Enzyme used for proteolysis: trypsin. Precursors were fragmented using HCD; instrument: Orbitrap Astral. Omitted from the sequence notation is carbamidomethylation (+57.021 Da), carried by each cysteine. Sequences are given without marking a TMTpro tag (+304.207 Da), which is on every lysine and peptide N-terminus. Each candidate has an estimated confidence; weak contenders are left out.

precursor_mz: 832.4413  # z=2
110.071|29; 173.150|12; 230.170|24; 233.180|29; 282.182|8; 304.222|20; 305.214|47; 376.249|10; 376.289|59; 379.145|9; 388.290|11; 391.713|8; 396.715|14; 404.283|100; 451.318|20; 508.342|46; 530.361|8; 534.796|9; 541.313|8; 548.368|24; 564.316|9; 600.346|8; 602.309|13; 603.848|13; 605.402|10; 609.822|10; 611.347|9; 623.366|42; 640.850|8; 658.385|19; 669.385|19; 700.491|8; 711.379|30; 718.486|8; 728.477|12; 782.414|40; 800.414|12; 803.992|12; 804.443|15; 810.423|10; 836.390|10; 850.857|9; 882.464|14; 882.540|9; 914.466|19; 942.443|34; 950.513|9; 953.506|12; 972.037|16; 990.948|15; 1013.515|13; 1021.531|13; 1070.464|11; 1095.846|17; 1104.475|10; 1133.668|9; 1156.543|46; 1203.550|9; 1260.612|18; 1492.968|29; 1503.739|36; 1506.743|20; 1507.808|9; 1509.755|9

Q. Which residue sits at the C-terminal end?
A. It is lysine (K).

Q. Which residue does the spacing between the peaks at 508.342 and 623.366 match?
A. Between the peaks lies a gap of 115.024, matching aspartate (D), for which the residue mass is 115.027.

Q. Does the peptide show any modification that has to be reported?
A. None.

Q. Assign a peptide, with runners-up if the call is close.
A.
1) VCFACVDGK - very strong

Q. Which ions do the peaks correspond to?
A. y1 +K = 451.318, y2 +G = 508.342, y3 +D = 623.366, y5 +CV = 882.464, y6 +A = 953.506, y8 +CF = 1260.612, b1 +V = 404.283, b2 +C = 564.316, b3 +F = 711.379, b4 +A = 782.414, b5 +C = 942.443, b7 +VD = 1156.543, a1 = 376.289, int CFA = 379.145, whole tag = 305.214

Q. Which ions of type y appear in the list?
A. y1, y2, y3, y5, y6 and y8.

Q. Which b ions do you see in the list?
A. b1, b2, b3, b4, b5 and b7.

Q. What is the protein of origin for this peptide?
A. Clathrin heavy chain 1 (CLTC, Q00610), residues 1256 to 1264.